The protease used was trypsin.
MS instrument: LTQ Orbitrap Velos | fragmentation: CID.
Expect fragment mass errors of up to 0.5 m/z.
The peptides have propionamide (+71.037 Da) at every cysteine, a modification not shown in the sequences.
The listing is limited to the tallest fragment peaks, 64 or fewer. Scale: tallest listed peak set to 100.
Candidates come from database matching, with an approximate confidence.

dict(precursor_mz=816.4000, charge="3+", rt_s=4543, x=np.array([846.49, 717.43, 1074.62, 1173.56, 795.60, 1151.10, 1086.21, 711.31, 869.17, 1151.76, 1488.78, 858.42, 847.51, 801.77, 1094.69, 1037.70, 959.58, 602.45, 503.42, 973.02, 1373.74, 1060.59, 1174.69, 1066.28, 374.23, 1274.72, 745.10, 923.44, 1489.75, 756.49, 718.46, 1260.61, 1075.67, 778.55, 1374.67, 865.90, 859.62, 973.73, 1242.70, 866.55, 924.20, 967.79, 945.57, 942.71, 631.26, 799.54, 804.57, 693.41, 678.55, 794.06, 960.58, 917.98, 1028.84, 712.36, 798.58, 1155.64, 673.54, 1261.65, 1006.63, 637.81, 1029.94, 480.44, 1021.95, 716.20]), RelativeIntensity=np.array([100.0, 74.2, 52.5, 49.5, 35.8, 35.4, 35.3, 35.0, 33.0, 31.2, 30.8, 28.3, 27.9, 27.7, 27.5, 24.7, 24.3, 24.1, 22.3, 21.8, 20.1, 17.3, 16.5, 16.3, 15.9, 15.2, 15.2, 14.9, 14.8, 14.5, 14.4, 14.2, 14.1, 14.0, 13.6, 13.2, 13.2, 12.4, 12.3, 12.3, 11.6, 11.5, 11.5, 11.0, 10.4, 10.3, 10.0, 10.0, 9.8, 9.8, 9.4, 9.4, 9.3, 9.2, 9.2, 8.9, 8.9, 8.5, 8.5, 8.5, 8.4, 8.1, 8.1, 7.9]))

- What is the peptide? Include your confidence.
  {"LYETGFFSDISLDLEDVEGGLK": 0.99}

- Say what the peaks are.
  374.23 = y4, 503.42 = y5, 602.45 = y6, 717.43 = y7, 846.49 = y8, 959.58 = y9, 480.44 = y9(2+), 1074.62 = y10, 1274.72 = y12, 637.81 = y12(2+), 795.60 = y15(2+), 869.17 = y16(2+), 942.71 = y17(2+), 1086.21 = y20(2+), 711.31 = b6, 858.42 = b7, 945.57 = b8, 1060.59 = b9, 1173.56 = b10, 1260.61 = b11, 1373.74 = b12, 1488.78 = b13, 745.10 = b13(2+), 801.77 = b14(2+), 865.90 = b15(2+), 923.44 = b16(2+), 973.02 = b17(2+), 1037.70 = b18(2+), 1066.28 = b19(2+), 1094.69 = b20(2+), 1151.10 = b21(2+), 693.41 = b6-H2O, 1155.64 = b10-H2O, 678.55 = b12-H2O(2+), 712.36 = b6 13C, 718.46 = y7 13C, 847.51 = y8 13C, 960.58 = y9 13C, 1075.67 = y10 13C, 1174.69 = b10 13C, 1261.65 = b11 13C, 1374.67 = b12 13C, 1489.75 = b13 13C

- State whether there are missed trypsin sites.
  Zero missed sites.

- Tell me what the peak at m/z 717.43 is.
  The ion y7 accounts for m/z 717.43: the last 7 residues (DVEGGLK), charge 1+.

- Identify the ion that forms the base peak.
  The ion y8 accounts for m/z 846.49: the last 8 residues (EDVEGGLK), charge 1+.